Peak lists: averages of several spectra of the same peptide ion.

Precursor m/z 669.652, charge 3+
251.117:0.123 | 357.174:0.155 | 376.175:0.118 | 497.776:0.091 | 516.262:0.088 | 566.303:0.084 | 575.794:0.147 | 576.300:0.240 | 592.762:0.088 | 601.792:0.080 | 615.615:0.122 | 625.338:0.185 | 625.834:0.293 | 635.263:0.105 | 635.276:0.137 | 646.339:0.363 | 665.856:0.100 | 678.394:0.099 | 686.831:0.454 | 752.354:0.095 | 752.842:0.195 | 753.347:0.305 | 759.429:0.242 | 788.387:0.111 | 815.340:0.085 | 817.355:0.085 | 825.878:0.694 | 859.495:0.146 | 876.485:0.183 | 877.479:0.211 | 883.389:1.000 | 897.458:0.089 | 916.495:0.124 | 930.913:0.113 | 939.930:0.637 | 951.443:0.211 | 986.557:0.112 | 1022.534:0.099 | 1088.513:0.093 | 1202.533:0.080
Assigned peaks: 788.39 (y6) | 951.44 (y7 +Y) | 1088.51 (y8 +H) | 1202.53 (y9 +N) | 601.79 (y9++) | 686.83 (y11++ +GI) | 752.35 (y12++ +M) | 825.88 (y13++ +F) | 883.39 (y14++ +D) | 939.93 (y15++ +L) | 357.17 (b4) | 635.28 (b6 +FM) | 592.76 (y9-H2O++) | 817.36 (y13-NH3++) | 930.91 (y15-H2O++)
Top candidate: GALDFMGINHYTTFYTR
Confidence in the match: 0.99
Modifications: none; Calculated mass: 2005.9356 Da; Intensity explained: 51%; Bonds covered: 9 of 16

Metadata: The sample was obtained from Zea mays. Fragmentation technique: CID.